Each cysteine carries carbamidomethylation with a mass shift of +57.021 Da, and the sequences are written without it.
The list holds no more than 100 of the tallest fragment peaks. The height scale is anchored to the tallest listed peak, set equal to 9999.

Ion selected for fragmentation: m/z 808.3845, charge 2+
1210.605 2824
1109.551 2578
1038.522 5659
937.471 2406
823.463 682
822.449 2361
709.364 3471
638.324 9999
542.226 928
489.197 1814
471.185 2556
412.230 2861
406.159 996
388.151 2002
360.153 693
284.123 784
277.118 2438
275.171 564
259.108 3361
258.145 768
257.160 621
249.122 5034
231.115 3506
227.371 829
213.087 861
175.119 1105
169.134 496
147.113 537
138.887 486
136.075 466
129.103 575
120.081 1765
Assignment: EFETATDLAPEHQK
Confidence: 0.99
Modifications: none | Mass error: +1.2 ppm | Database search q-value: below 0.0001 | Source protein: TPR domain protein (MXAN_4627, Q1D3I0) | Protein positions: 108-121 | Neutral mass: 1614.754 Da
Peak identities: y5 at 638.324 | y9 at 1038.522 | a2 at 249.122 | y6 at 709.364 | b2-H2O at 259.108 | y3 at 412.230 | y11 at 1210.605 | y10 at 1109.551 | b2 at 277.118 | y8 at 937.471 | y7 at 822.449 | b3-H2O at 388.151 | b4-H2O at 489.197 | imm. F at 120.081 | b3 at 406.159 | y2-NH3 at 258.145 | y2-H2O at 257.160 | y1-H2O at 129.103 | y2 at 275.171 | y1 at 147.113

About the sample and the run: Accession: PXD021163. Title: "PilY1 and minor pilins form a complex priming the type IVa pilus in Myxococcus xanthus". organism=Myxococcus xanthus DK 1622. The proteins underwent trypsin digestion. MS instrument: Q Exactive.